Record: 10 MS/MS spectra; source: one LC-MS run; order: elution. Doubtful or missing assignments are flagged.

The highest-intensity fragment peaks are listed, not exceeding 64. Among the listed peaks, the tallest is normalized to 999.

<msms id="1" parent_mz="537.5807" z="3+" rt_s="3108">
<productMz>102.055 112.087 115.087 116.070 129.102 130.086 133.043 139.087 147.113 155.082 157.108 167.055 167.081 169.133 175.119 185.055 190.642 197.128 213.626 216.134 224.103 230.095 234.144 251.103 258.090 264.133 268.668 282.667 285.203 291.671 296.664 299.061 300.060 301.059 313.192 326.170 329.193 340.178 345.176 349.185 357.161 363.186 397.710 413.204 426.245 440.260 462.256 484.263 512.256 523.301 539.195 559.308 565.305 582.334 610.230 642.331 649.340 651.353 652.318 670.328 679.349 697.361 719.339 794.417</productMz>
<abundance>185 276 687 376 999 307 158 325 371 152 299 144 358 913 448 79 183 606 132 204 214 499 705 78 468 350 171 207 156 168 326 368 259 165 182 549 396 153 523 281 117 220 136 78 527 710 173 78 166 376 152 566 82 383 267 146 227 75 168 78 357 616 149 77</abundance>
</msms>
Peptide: RKLS(+79.97)DDPC(+57.02)PVESK
How sure: 99%
Next best: none found
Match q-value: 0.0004
Peak labels:
mz,ion
102.055,immonium E
112.087,immonium R-NH3
129.102,y1-H2O+
130.086,y1-NH3+
133.043,immonium C(cam)
147.113,y1+
190.642,b3-H2O++
216.134,y2-H2O+
234.144,y2+
285.203,b2+
291.671,b5-H3PO4++
326.170,internal-PVE
345.176,y3-H2O+
349.185,b6-H3PO4++
357.161,internal-C(+57.02)PV
363.186,y3+
397.710,b7-H3PO4++
413.204,internal-PVES
462.256,y4+
559.308,y5+
582.334,b5-H3PO4+
697.361,b6-H3PO4+
719.339,y6+
794.417,b7-H3PO4+

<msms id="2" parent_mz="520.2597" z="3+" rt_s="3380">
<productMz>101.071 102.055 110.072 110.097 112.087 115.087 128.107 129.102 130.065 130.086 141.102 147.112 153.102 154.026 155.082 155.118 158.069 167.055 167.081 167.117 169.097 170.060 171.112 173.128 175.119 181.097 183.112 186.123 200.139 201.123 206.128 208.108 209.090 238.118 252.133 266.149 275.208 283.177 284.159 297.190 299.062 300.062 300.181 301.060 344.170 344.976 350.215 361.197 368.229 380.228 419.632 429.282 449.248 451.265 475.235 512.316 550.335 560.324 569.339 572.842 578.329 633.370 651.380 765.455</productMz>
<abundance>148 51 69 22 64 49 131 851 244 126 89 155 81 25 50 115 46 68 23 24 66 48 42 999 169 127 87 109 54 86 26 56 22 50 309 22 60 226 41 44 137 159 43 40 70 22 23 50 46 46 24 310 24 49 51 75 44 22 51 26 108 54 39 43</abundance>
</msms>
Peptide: TVT(+79.97)PAKAVTT(+79.97)PGKK
How sure: 70%
Next best: TVTPAKAVT(+79.97)T(+79.97)PGKK, 20%
Peak labels under the best match:
mz,ion
129.102,y1-H2O+
130.086,y1-NH3+
147.112,y1+
173.128,a2+
183.112,b2-H2O+
201.123,b2+
275.208,y2+
283.177,internal-PGK
284.159,b3-H3PO4+
297.190,internal-PAK
368.229,internal-PAKA
429.282,y4+
475.235,b9++
512.316,y5-H3PO4+
651.380,b7-H3PO4+

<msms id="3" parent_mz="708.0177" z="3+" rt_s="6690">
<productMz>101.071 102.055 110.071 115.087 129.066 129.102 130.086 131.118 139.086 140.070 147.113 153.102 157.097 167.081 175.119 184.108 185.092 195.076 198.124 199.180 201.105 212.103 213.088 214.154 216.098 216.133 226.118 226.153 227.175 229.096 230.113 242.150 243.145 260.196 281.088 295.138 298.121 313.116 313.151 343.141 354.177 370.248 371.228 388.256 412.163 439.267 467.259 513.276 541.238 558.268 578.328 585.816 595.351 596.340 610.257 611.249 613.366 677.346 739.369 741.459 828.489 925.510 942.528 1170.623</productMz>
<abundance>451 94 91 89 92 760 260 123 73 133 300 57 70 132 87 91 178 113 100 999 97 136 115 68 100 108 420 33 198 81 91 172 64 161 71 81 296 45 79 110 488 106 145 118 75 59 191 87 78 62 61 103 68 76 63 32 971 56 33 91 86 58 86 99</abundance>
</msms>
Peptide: LLQTTNNS(+79.97)PMNSKPQQIK
How sure: 95%
Next best: none found
Peak labels:
mz,ion
101.071,immonium Q
129.102,y1-H2O+
130.086,y1-NH3+
147.113,y1+
199.180,a2+
227.175,b2+
260.196,y2+
343.141,internal-PMN
354.177,internal-PQQ
371.228,y6++
388.256,y3+
467.259,internal-PQQI
558.268,internal-PMNSK
585.816,y10++
596.340,y5-NH3+
613.366,y5+
677.346,y12-H3PO4++
741.459,y6+
828.489,y7+
925.510,y8-NH3+
942.528,y8+
1170.623,y10+

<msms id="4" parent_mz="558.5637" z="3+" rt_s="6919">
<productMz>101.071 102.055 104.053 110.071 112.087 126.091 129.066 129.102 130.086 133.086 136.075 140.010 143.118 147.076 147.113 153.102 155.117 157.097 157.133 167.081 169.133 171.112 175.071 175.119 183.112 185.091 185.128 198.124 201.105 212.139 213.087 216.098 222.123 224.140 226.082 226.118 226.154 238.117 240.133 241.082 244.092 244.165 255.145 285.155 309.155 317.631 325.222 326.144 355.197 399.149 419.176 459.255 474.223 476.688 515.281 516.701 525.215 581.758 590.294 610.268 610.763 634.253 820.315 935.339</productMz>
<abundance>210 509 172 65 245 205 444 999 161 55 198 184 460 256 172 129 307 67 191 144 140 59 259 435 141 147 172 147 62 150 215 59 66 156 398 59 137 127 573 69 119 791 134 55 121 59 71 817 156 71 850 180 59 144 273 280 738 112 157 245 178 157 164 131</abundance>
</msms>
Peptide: SSS(+79.97)LGIPDADC(+57.02)C(+57.02)RR
How sure: 80%
Next best: S(+79.97)SSLGIPDADC(+57.02)C(+57.02)RR, 10%; SS(+79.97)SLGIPDADC(+57.02)C(+57.02)RR, 5%
Peak labels under the best match:
mz,ion
112.087,immonium R-NH3
147.076,a2+
175.071,b2+
175.119,y1+
244.092,b3-H3PO4+
317.631,y4-NH3++
326.144,y4++
399.149,internal-PDAD
419.176,y6++
474.223,y3-NH3+
476.688,y7++
516.701,y8-NH3++
525.215,y8++
581.758,y9++
610.268,y10++
634.253,y4-NH3+
820.315,y6-NH3+
935.339,y7-NH3+

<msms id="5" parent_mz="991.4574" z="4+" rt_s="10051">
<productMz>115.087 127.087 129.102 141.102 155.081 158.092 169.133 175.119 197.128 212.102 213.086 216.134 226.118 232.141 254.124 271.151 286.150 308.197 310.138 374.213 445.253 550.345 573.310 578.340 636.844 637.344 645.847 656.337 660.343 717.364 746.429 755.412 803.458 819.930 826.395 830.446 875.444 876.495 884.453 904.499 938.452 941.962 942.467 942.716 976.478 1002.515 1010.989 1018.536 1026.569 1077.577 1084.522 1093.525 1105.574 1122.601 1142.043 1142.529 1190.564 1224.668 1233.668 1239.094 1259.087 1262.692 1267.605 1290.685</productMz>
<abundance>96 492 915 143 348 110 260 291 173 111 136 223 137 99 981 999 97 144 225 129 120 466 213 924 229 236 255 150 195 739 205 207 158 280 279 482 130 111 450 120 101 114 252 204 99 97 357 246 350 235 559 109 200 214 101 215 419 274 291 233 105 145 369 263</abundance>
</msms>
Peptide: NRPPLPAGTNSKGPPDFS(+79.97)S(+79.97)DEEREPTPVLGSGAAAAGR
How sure: 95%
Next best: none found
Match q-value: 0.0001
Peak labels:
mz,ion
127.087,internal-GP-CO
155.081,internal-GP
158.092,y1-NH3+
169.133,internal-PV-CO
175.119,y1+
197.128,internal-PV
213.086,internal-PD
216.134,internal-SK
226.118,internal-PAG
232.141,y2+
254.124,b2-NH3+
271.151,b2+
286.150,y3-NH3+
308.197,internal-PPL
310.138,internal-PPD
374.213,y4+
445.253,y5+
550.345,a5+
573.310,y7+
578.340,b5+
636.844,b13-H2O++
637.344,b13-H2O++ isotope
645.847,b13++
660.343,y8+
717.364,y9+
746.429,b7+
755.412,y16++
803.458,b8+
819.930,y17++
830.446,y10+
875.444,y18-H2O++
884.453,y18++
904.499,b9+
941.962,y19++
942.467,y19++ isotope
976.478,y20-H3PO4++
1018.536,b10+
1026.569,y12+
1077.577,a11+
1105.574,b11+
1224.668,y14+
1233.668,b12+
1262.692,a13+
1290.685,b13+

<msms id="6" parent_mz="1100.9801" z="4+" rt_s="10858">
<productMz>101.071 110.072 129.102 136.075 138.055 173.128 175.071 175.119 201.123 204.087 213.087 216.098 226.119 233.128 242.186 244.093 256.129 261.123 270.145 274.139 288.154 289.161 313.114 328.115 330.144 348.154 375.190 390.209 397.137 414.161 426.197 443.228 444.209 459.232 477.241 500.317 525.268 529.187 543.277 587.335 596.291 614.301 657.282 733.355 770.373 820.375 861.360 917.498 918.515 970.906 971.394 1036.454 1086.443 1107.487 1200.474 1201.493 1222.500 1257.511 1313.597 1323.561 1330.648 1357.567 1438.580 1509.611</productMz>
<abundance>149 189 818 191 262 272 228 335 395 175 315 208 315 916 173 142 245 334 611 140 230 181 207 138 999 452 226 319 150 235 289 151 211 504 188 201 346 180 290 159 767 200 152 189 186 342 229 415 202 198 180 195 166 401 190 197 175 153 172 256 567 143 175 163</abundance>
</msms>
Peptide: SSISSVLKDPDSNPYSLLDNTESDQTADTDASES(+79.97)HHSTNR
How sure: 55%
Next best: SSISSVLKDPDSNPYSLLDNTESDQTADTDASESHHS(+79.97)TNR, 25%; SSISSVLKDPDSNPYSLLDNTESDQTADTDAS(+79.97)ESHHSTNR, 10%
Peak labels under the best match:
mz,ion
101.071,immonium Q
110.072,immonium H
136.075,immonium Y
173.128,internal-SI-CO
175.071,b2+
175.119,y1+
201.123,internal-SI
213.087,internal-DP
216.098,internal-NT
233.128,internal-PY-CO
242.186,internal-LK
244.093,internal-DQ
256.129,internal-SSV-H2O
261.123,internal-PY
270.145,b3-H2O+
274.139,internal-SSV
288.154,b3+
289.161,y2+
328.115,internal-DPD
330.144,internal-PYS-H2O
348.154,internal-PYS
375.190,b4+
390.209,y3+
414.161,internal-PDSN
444.209,b5-H2O+
459.232,y4-H2O+
477.241,y4+
543.277,b6-H2O+
596.291,y5-H2O+
614.301,y5+
733.355,y6-H2O+
820.375,y7-H3PO4+
917.498,b9+
970.906,y18-H3PO4++
1036.454,y9-H3PO4+
1107.487,y10-H3PO4+
1200.474,y32+++
1323.561,y12-H3PO4+
1330.648,b13+
1438.580,y13-H3PO4+

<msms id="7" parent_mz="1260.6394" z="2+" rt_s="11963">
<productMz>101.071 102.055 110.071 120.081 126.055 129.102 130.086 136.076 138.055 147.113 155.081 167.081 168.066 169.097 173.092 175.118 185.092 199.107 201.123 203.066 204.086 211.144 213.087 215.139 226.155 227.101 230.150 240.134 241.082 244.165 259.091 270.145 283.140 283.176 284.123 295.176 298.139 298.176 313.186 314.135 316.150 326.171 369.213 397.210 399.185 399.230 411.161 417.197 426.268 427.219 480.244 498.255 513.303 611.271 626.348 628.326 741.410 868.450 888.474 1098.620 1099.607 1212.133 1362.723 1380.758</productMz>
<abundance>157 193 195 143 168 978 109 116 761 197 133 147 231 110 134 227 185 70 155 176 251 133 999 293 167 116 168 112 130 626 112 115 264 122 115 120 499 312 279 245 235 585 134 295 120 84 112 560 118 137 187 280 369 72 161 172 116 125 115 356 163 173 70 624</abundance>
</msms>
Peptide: DSITPDIATKPGQPLFLDSIS(+79.97)PK
How sure: 98%
Next best: none found
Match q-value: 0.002
Peak labels:
mz,ion
101.071,immonium Q
120.081,immonium F
129.102,y1-H2O+
130.086,y1-NH3+
147.113,y1+
203.066,b2+
226.155,y2-H2O+
244.165,y2+
283.140,internal-PGQ
283.176,internal-KPG
298.139,b3-H2O+
313.186,y3-H3PO4+
314.135,internal-TPD
316.150,b3+
326.171,internal-PDI
397.210,internal-PDIA
399.185,b4-H2O+
411.161,y3+
417.197,b4+
426.268,y4-H3PO4+
427.219,internal-ITPD
498.255,internal-PDIAT
513.303,y5-H3PO4+
611.271,y5+
626.348,internal-PDIATK
628.326,y6-H3PO4+
741.410,y7-H3PO4+
888.474,y8-H3PO4+
1098.620,y10-H3PO4+
1380.758,y13-H3PO4+

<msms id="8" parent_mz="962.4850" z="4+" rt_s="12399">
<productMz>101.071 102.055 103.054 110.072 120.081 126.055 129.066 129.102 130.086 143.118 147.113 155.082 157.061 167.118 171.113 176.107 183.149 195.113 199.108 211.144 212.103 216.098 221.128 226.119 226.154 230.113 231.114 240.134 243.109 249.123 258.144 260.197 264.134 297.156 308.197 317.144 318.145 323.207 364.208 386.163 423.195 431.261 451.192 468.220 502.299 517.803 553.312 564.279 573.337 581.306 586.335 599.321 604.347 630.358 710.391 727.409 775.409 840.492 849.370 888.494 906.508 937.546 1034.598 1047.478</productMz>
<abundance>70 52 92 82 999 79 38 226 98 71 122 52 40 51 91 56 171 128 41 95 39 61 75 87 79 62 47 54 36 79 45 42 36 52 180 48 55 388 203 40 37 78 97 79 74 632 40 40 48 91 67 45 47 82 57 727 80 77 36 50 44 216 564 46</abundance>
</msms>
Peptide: FTSSQTQS(+79.97)PTPPKPPSPSFELGLSSFPPLPGAAGNLK
How sure: 30%
Next best: FTSSQTQSPTPPKPPS(+79.97)PSFELGLSSFPPLPGAAGNLK, 20%; FTSSQTQSPT(+79.97)PPKPPSPSFELGLSSFPPLPGAAGNLK, 10%; FTSSQTQSPTPPKPPSPSFELGLS(+79.97)SFPPLPGAAGNLK, 5%
Peak labels under the best match:
mz,ion
101.071,immonium Q
102.055,immonium E
120.081,immonium F
129.066,internal-GA
129.102,y1-H2O+
130.086,y1-NH3+
143.118,internal-LG-CO
147.113,y1+
155.082,internal-PG
167.118,internal-PP-CO
171.113,internal-LG
183.149,internal-PL-CO
195.113,internal-PP
199.108,internal-PT
211.144,internal-PL
212.103,internal-QT-H2O
216.098,internal-SQ
221.128,a2+
226.119,internal-PGA
226.154,internal-PK
230.113,internal-QT
231.114,b2-H2O+
240.134,internal-GLS-H2O
243.109,internal-AGN
249.123,b2+
258.144,internal-GLS
260.197,y2+
297.156,internal-PGAA
308.197,internal-PPL
317.144,internal-SQT
318.145,b3-H2O+
323.207,internal-PPK
364.208,y8++
431.261,y4+
468.220,internal-PGAAGN
502.299,y5+
517.803,y11++
573.337,y6+
604.347,internal-PPKPPS
630.358,y7+
727.409,y8+
840.492,y9+
849.370,b8-H3PO4+
937.546,y10+
1034.598,y11+
1047.478,b10-H3PO4+

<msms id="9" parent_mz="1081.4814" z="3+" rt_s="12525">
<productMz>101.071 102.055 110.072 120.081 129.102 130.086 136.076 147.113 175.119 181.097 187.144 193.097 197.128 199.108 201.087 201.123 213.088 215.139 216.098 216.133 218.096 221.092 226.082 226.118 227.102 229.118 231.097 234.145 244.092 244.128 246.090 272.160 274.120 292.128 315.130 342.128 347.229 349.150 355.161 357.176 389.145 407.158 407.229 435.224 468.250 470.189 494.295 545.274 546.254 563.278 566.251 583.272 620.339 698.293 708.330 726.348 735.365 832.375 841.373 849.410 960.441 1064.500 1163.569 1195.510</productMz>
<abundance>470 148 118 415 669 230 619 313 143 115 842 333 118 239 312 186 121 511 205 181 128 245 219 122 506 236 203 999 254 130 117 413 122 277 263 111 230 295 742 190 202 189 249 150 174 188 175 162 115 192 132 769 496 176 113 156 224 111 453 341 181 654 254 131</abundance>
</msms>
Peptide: TLGYQYDPEQLDLAENMVSQNDGS(+79.97)FISK
How sure: 99%
Next best: none found
Peak labels:
mz,ion
101.071,immonium Q
102.055,immonium E
120.081,immonium F
129.102,y1-H2O+
130.086,y1-NH3+
136.076,immonium Y
147.113,y1+
187.144,a2+
193.097,internal-GY-CO
197.128,b2-H2O+
199.108,internal-PE-CO
201.087,internal-AE
201.123,internal-IS
213.088,internal-DP
215.139,b2+
216.098,internal-SQ
216.133,y2-H2O+
218.096,internal-NM-CO
221.092,internal-GY
226.082,internal-EN-H2O
227.102,internal-PE
229.118,internal-LD
234.145,y2+
244.092,internal-EN
246.090,internal-NM
272.160,b3+
292.128,internal-YQ
315.130,internal-AEN
342.128,internal-DPE
347.229,y3+
349.150,internal-GYQ
355.161,internal-PEQ
357.176,internal-QLD
407.158,internal-QYD
407.229,a4+
435.224,b4+
470.189,internal-DPEQ
494.295,y4+
545.274,b5-H2O+
546.254,b5-NH3+
563.278,b5+
583.272,internal-PEQLD
620.339,y6-H3PO4+
708.330,b6-H2O+
726.348,b6+
735.365,y7-H3PO4+
841.373,b7+
849.410,y8-H3PO4+
1064.500,y10-H3PO4+
1163.569,y11-H3PO4+

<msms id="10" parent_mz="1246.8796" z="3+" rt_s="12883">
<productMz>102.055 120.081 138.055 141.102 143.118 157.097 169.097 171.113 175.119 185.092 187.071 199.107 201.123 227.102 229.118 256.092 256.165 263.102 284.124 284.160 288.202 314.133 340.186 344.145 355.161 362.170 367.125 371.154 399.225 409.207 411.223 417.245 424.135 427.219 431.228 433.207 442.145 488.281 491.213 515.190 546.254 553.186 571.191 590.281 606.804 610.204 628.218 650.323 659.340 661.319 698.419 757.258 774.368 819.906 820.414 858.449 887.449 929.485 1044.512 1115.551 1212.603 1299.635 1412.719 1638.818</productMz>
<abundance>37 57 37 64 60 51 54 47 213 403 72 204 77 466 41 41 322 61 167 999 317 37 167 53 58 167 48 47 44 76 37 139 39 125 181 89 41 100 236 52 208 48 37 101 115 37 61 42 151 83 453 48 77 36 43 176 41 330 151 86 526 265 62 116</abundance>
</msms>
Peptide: (+42.01)-AAVFDLDLET(+79.97)EEGSEGEGEPELSPADAC(+57.02)PLAELR
How sure: 55%
Next best: (+42.01)-AAVFDLDLETEEGS(+79.97)EGEGEPELSPADAC(+57.02)PLAELR, 40%
Peak labels under the best match:
mz,ion
102.055,immonium E
120.081,immonium F
141.102,internal-PA-CO
143.118,internal-AV-CO
157.097,a2+
169.097,internal-PA
171.113,internal-AV
175.119,y1+
185.092,b2+
187.071,internal-EG
199.107,internal-EP-CO
201.123,internal-LS
227.102,internal-EP
229.118,internal-DL
256.165,a3+
263.102,internal-FD
284.124,internal-GEP
284.160,b3+
288.202,y2+
340.186,internal-PEL
344.145,internal-DLD
355.161,internal-PADA
362.170,internal-VFD
371.154,internal-SPAD
411.223,internal-PLAE
417.245,y3+
427.219,internal-PELS
431.228,b4+
433.207,internal-AVFD
488.281,y4+
491.213,internal-FDLD
515.190,internal-PADAC(+57.02)
546.254,b5+
553.186,internal-LET(+79.97)E
606.804,y11++
650.323,y12++
659.340,b6+
698.419,y6+
774.368,b7+
819.906,y15++
820.414,y15++ isotope
858.449,y7+
887.449,b8+
929.485,y8+
1044.512,y9+
1115.551,y10+
1212.603,y11+
1299.635,y12+
1412.719,y13+
1638.818,y15+

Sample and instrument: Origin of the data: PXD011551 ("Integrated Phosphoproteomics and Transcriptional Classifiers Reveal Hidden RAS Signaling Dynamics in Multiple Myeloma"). Sample from Homo sapiens. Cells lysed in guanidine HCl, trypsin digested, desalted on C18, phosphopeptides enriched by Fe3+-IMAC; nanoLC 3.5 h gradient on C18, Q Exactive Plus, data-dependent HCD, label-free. Sample conditions: health: multiple myeloma; strain: MM.1S; extract: phosphopeptide enrichment (Fe3+-IMAC). Proteins were subjected to digestion with trypsin. The instrument in this experiment was Q Exactive Plus; ions were fragmented by HCD.